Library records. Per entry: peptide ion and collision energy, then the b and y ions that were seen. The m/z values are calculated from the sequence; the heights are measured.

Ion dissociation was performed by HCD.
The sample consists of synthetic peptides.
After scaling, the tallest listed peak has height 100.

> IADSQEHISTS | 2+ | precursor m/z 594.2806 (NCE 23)
106.050	1	y(1)
185.128	60	b(2)
207.098	25	y(2)
294.130	9	y(3)
300.155	17	b(3)
387.187	5	b(4)
407.214	3	y(4)
447.719	5	b(8)(2+)
491.235	11	b(9)(2+)
502.220	7	y(9)(2+)
515.246	6	b(5)
537.739	7	y(10)(2+)
541.759	29	b(10)(2+)
544.273	8	y(5)
644.289	4	b(6)
673.315	12	y(6)
781.348	10	b(7)
801.374	9	y(7)
888.406	20	y(8)
894.432	22	b(8)
981.464	29	b(9)
1003.433	100	y(9)
1074.470	42	y(10)
1082.511	3	b(10)

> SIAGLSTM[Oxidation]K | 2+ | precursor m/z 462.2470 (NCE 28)
147.113	3	y(1)
201.123	82	b(2)
272.160	11	b(3)
294.148	10	y(2)
298.160	3	y(5)(2+)
326.670	1	y(6)(2+)
329.182	6	b(4)
362.189	6	y(7)(2+)
395.196	9	y(3)
418.731	1	y(8)(2+)
482.228	21	y(4)
529.298	1	b(6)
595.312	7	y(5)
652.333	31	y(6)
723.371	100	y(7)
836.455	1	y(8)

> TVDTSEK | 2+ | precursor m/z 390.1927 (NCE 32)
147.113	49	y(1)
201.123	29	b(2)
276.155	18	y(2)
363.187	26	y(3)
464.235	36	y(4)
579.262	100	y(5)
678.330	16	y(6)

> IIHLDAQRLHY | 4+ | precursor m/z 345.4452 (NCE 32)
182.081	86	y(1)
319.140	45	y(2)
364.234	23	b(3)
384.868	97	y(9)(3+)
394.214	36	y(6)(2+)
432.224	7	y(3)
451.728	31	y(7)(2+)
474.275	9	b(8)(2+)
508.270	43	y(8)(2+)
576.799	26	y(9)(2+)
588.325	16	y(4)
716.384	12	y(5)
787.421	64	y(6)
902.448	100	y(7)
1015.532	24	y(8)

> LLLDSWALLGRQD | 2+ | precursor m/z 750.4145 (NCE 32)
134.045	1	y(1)
227.175	100	b(2)
262.103	5	y(2)
340.259	6	b(3)
418.204	12	y(3)
455.286	12	b(4)
475.226	94	y(4)
479.759	1	y(8)(2+)
542.318	5	b(5)
588.310	66	y(5)
701.394	67	y(6)
728.398	3	b(6)
772.431	94	y(7)
799.435	9	b(7)
912.519	5	b(8)
958.510	46	y(8)
1025.603	1	b(9)
1045.542	53	y(9)
1160.569	68	y(10)
1238.726	4	b(11)
1273.654	57	y(11)
1386.738	5	y(12)

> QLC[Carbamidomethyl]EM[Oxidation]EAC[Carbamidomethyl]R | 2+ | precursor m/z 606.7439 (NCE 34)
175.119	43	y(1)
242.150	31	b(2)
335.150	57	y(2)
341.636	4	y(5)(2+)
402.181	10	b(3)
406.187	91	y(3)
486.173	37	y(7)(2+)
535.229	93	y(4)
542.715	4	y(8)(2+)
682.265	78	y(5)
811.307	67	y(6)
971.338	100	y(7)
1084.422	9	y(8)

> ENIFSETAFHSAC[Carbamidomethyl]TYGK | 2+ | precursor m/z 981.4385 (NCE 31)
147.113	9	y(1)
204.134	33	y(2)
244.093	100	b(2)
357.177	45	b(3)
367.198	18	y(3)
468.245	10	y(4)
504.245	8	b(4)
628.276	11	y(5)
699.313	17	y(6)
729.820	17	y(13)(2+)
786.345	37	y(7)
803.354	22	y(14)(2+)
859.896	14	y(15)(2+)
923.404	47	y(8)
1070.472	36	y(9)
1141.510	32	y(10)
1176.532	6	b(10)
1242.557	35	y(11)
1371.600	18	y(12)
1458.632	50	y(13)
1605.700	37	y(14)

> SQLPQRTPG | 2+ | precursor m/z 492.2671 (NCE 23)
173.092	12	y(2)
216.098	72	b(2)
274.140	2	y(3)
279.653	1	y(5)(2+)
328.180	13	y(6)(2+)
329.182	31	b(3)
355.701	1	b(6)(2+)
384.722	12	y(7)(2+)
406.225	3	b(7)(2+)
426.235	1	b(4)
430.241	2	y(4)
448.751	1	y(8)(2+)
454.751	1	b(8)(2+)
554.293	1	b(5)
558.299	2	y(5)
655.352	100	y(6)
710.394	2	b(6)
768.436	22	y(7)
811.442	12	b(7)

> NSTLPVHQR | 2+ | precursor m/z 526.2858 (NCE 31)
175.119	3	y(1)
202.082	15	b(2)
303.130	9	b(3)
303.178	3	y(2)
318.682	17	y(5)(2+)
375.224	6	y(6)(2+)
416.214	1	b(4)
425.748	3	y(7)(2+)
440.236	8	y(3)
469.264	3	y(8)(2+)
539.305	3	y(4)
636.358	100	y(5)
749.442	14	y(6)
850.489	11	y(7)
877.453	1	b(8)
937.521	1	y(8)

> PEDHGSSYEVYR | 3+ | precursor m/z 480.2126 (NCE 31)
175.119	5	y(1)
227.103	1	b(2)
240.098	1	b(4)(2+)
268.609	1	b(5)(2+)
312.125	1	b(6)(2+)
338.182	2	y(2)
342.130	1	b(3)
355.641	1	b(7)(2+)
437.251	4	y(3)
479.188	1	b(4)
480.725	100	y(8)(2+)
501.694	1	b(9)(2+)
536.210	1	b(5)
566.293	6	y(4)
671.289	1	y(11)(2+)
710.274	2	b(7)
729.357	2	y(5)
816.389	1	y(6)
873.337	1	b(8)
903.421	1	y(7)
960.442	1	y(8)
1002.380	1	b(9)